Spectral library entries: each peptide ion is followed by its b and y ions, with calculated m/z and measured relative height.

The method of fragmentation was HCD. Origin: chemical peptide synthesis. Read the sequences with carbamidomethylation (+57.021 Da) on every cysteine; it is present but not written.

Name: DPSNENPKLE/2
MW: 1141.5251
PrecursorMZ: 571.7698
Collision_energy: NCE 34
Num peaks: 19
148.0604 77 y1
213.0870 54 b2
261.1445 59 y2
300.1190 33 b3
389.2395 19 y3
414.1619 13 b4
441.7012 4 b8(2+)
486.2922 100 y4
498.2433 4 b9(2+)
514.2563 27 y9(2+)
543.2045 20 b5
600.3351 23 y5
657.2474 21 b6
729.3777 12 y6
754.3002 6 b7
843.4207 20 y7
882.3952 6 b8
930.4527 30 y8
995.4792 3 b9

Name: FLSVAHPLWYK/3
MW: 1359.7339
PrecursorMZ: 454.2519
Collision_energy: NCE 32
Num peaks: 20
147.1128 27 y1
261.1598 16 b2
310.1761 27 y2
348.1918 3 b3
353.6998 9 y5(2+)
422.2292 27 y6(2+)
457.7478 20 y7(2+)
496.2554 23 y3
507.2820 9 y8(2+)
518.2973 1 b5
550.7980 61 y9(2+)
607.3400 13 y10(2+)
609.3395 10 y4
655.3562 1 b6
706.3923 100 y5
843.4512 14 y6
865.4930 1 b8
914.4883 24 y7
1013.5567 3 y8
1100.5887 2 y9

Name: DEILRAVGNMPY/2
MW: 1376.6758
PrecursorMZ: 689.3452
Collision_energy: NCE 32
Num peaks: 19
182.0812 3 y1
245.0768 5 b2
279.1339 100 y2
349.6952 1 b6(2+)
358.1609 2 b3
410.1744 5 y3
471.2449 1 b4
484.7616 1 b9(2+)
550.2819 2 b10(2+)
581.2388 1 y5
627.3461 3 b5
698.3832 2 b6
797.4516 8 b7
854.4730 3 b8
907.4454 2 y8
968.5160 22 b9
1020.5295 2 y9
1099.5564 36 b10
1133.6135 1 y10

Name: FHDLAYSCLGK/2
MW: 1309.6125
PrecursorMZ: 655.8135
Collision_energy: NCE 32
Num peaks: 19
147.1128 17 y1
204.1343 23 y2
285.1346 100 b2
317.2183 10 y3
400.1616 42 b3
477.2490 11 y4
513.2456 12 b4
554.2501 4 b9(2+)
564.2810 22 y5
582.2793 59 y10(2+)
584.2827 14 b5
727.3444 19 y6
747.3461 10 b6
798.3815 29 y7
834.3781 5 b7
911.4655 31 y8
994.4088 5 b8
1026.4924 71 y9
1107.4928 9 b9